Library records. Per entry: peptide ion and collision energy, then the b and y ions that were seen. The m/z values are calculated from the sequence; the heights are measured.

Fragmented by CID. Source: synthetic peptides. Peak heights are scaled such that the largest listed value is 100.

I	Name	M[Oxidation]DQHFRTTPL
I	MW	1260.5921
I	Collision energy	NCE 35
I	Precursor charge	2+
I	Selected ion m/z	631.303
Ion m/z  Int. (%)  Ion
1114.564  1  y9
1033.452  100  b8
999.537  4  y8
932.404  8  b7
871.478  23  y7
831.357  9  b6
734.420  30  y6
675.255  11  b5
587.351  33  y5
565.756  10  b9^2
557.786  6  y9^2
528.187  15  b4
517.230  55  b8^2
500.272  16  y8^2
466.706  4  b7^2
436.243  5  y7^2
416.182  2  b6^2
391.128  6  b3
330.202  5  y3
263.070  3  b2
229.155  60  y2

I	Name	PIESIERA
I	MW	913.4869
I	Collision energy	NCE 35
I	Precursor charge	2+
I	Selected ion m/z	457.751
Ion m/z  Int. (%)  Ion
817.441  8  y7
704.357  100  y6
669.345  3  b6
575.315  28  y5
540.303  2  b5
488.283  7  y4
427.219  3  b4
413.227  13  b7^2
409.224  4  y7^2
375.199  13  y3
340.187  18  b3
246.156  9  y2
211.144  26  b2

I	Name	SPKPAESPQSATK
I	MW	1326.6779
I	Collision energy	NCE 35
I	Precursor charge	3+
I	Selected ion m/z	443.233
Ion m/z  Int. (%)  Ion
847.416  2  y8
718.373  17  y7
697.352  31  b7
631.341  58  y6
620.830  3  y12^2
610.320  33  b6
591.293  19  b12^2
572.304  22  y11^2
540.770  9  b11^2
534.288  17  y5
508.256  10  y10^2
505.251  3  b10^2
481.277  16  b5
461.735  13  b9^2
459.730  3  y9^2
424.211  32  y8^2
410.240  9  b4
406.230  19  y4
397.706  10  b8^2
359.690  56  y7^2
349.179  69  b7^2
319.198  4  y3
316.174  100  y6^2
313.187  5  b3
305.663  26  b6^2
267.648  1  y5^2
248.160  4  y2
241.142  3  b5^2
205.624  3  b4^2
185.092  4  b2
157.097  3  b3^2
147.113  3  y1

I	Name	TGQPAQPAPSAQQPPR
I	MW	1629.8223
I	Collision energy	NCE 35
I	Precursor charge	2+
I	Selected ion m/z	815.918
Ion m/z  Int. (%)  Ion
1344.702  5  y13
1262.612  16  b13
1247.649  2  y12
1176.612  9  y11
1134.554  2  b12
1048.553  100  y10
1006.495  1  b11
951.501  2  y9
880.464  24  y8
783.411  16  y7
751.373  14  b8
736.884  5  y14^2
696.379  2  y6
680.336  2  b7
672.855  92  y13^2
625.342  2  y5
588.810  2  y11^2
583.283  36  b6
497.283  3  y4
455.225  5  b5
369.224  13  y3
287.135  1  b3

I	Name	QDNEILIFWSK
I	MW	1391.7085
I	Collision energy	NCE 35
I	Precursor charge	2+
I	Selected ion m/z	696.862
Ion m/z  Int. (%)  Ion
1264.657  16  y10
1246.610  3  b10
1159.578  6  b9
1149.630  9  y9
1035.587  4  y8
973.499  6  b8
906.545  23  y7
826.430  7  b7
793.461  52  y6
713.346  6  b6
680.377  64  y5
632.832  12  y10^2
600.262  9  b5
575.319  6  y9^2
567.293  100  y4
518.297  1  y8^2
487.178  6  b4
453.776  1  y7^2
420.224  20  y3
397.234  1  y6^2
358.136  1  b3
340.692  3  y5^2
244.093  3  b2
234.145  6  y2

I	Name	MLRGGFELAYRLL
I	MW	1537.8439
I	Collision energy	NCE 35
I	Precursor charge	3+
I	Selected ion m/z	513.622
Ion m/z  Int. (%)  Ion
975.508  2  b9
904.471  7  b8
791.387  26  b7
748.472  13  y6
704.409  31  y12^2
662.344  4  b6
647.867  23  y11^2
635.388  61  y5
569.816  7  y10^2
564.350  100  y4
488.258  92  b9^2
458.254  2  b4
452.739  68  b8^2
439.261  10  y7^2
401.287  15  y3
396.197  20  b7^2
374.739  21  y6^2
318.197  12  y5^2
282.679  2  y4^2
245.132  3  b2

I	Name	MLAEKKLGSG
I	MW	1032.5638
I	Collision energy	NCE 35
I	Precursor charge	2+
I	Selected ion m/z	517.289
Ion m/z  Int. (%)  Ion
902.531  8  y9
871.507  15  b8
814.486  5  b7
789.446  84  y8
718.409  24  y7
701.401  10  b6
589.367  32  y6
573.307  2  b5
479.773  100  b9^2
461.272  26  y5
451.769  52  y9^2
445.212  15  b4
436.257  18  b8^2
407.746  4  b7^2
395.227  87  y8^2
359.708  4  y7^2
351.204  2  b6^2
333.177  3  y4
316.169  12  b3
295.187  3  y6^2
287.157  1  b5^2
245.132  20  b2
220.093  2  y3
163.071  5  y2

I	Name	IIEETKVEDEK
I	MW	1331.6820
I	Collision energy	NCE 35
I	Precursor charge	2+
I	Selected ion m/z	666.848
Ion m/z  Int. (%)  Ion
1186.584  11  b10
1106.521  61  y9
1057.541  100  b9
977.479  26  y8
942.514  10  b8
848.436  27  y7
813.472  17  b7
747.388  14  y6
714.403  5  b6
619.293  23  y5
610.306  40  y10^2
593.796  4  b10^2
586.308  9  b5
553.764  51  y9^2
520.225  9  y4
485.261  6  b4
471.761  2  b8^2
391.182  11  y3
374.198  1  y6^2
356.218  11  b3
276.155  41  y2
227.175  10  b2

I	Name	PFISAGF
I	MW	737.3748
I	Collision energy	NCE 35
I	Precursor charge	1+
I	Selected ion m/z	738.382
Ion m/z  Int. (%)  Ion
641.329  7  y6
573.303  100  b6
516.282  50  b5
494.261  21  y5
445.245  20  b4
381.177  9  y4
358.213  30  b3
294.145  4  y3
245.128  27  b2
223.108  4  y2

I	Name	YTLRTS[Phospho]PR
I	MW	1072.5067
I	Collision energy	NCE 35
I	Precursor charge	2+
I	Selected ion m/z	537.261
Ion m/z  Int. (%)  Ion
809.403  2  y6
802.349  13  b6
696.319  7  y5
635.351  5  b5
455.729  4  y7^2
450.205  2  b7^2
439.170  4  y3
405.205  17  y6^2
378.202  4  b3
348.663  3  y5^2
272.172  100  y2
265.118  1  b2
175.119  9  y1

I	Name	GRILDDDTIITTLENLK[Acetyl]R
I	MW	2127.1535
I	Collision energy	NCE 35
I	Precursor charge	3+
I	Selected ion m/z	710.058
Ion m/z  Int. (%)  Ion
1314.690  3  b12
1213.642  4  b11
1129.658  6  y9
1112.595  12  b10
1016.573  17  y8
999.511  23  b9
977.528  68  b17^2
958.023  2  y16^2
915.526  18  y7
901.481  1  y15^2
892.475  35  b16^2
886.427  6  b8
844.939  2  y14^2
835.933  18  b15^2
814.478  25  y6
787.425  2  y13^2
785.379  3  b7
778.912  32  b14^2
729.912  1  y12^2
714.391  2  b13^2
701.394  100  y5
672.398  5  y11^2
670.352  4  b6
657.849  26  b12^2
621.874  3  y10^2
607.325  18  b11^2
572.352  34  y4
565.332  7  y9^2
556.801  15  b10^2
555.325  8  b5
508.790  12  y8^2
500.259  11  b9^2
458.309  16  y3
443.717  2  b8^2
440.298  2  b4
407.743  2  y6^2
345.224  23  y2
327.214  1  b3

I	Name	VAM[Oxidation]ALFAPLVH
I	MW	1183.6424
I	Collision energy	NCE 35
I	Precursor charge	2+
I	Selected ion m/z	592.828
Ion m/z  Int. (%)  Ion
1029.580  3  b10
1014.544  2  y9
867.509  16  y8
796.472  19  y7
720.375  36  b7
683.388  100  y6
649.338  34  b6
543.294  5  y10^2
536.319  53  y5
507.776  25  y9^2
502.269  59  b5
465.282  53  y4
389.185  11  b4
318.148  8  b3
255.145  2  y2

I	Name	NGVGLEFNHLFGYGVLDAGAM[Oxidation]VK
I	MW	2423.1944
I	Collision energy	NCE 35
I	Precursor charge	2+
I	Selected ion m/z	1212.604
Ion m/z  Int. (%)  Ion
1903.934  16  b18
1854.921  21  y17
1832.897  100  b17
1717.870  42  b16
1707.852  26  y16
1604.786  37  b15
1593.809  32  y15
1505.717  16  b14
1456.750  42  y14
1448.696  58  b13
1343.666  74  y13
1285.632  32  b12
1228.611  58  b11
1196.598  100  y12
1155.583  21  y22^2
1139.577  37  y11
1127.072  16  y21^2
1090.017  16  b21^2
1081.542  100  b10
1077.538  63  y20^2
1049.027  11  y19^2
1016.500  11  b20^2
992.485  21  y18^2
980.981  5  b19^2
976.513  53  y10
968.458  42  b9
952.471  11  b18^2
927.964  16  y17^2
919.492  16  y9
916.952  11  b17^2
854.430  5  y16^2
831.400  11  b8
820.423  32  y8
802.896  5  b15^2
797.408  5  y15^2
753.362  5  b14^2
717.357  5  b7
707.339  32  y7
643.320  21  b12^2
592.312  74  y6
521.275  16  y5
393.217  5  y3

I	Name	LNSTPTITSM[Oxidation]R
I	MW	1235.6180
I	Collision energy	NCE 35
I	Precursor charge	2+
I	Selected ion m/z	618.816
Ion m/z  Int. (%)  Ion
1009.498  26  y9
922.466  10  y8
828.446  2  b8
821.419  100  y7
727.398  5  b7
724.366  2  y6
562.274  5  y10^2
510.234  21  y4
505.253  3  y9^2
461.737  3  y8^2
416.214  10  b4
411.213  9  y7^2
409.186  6  y3
362.687  1  y6^2
315.166  3  b3
228.134  8  b2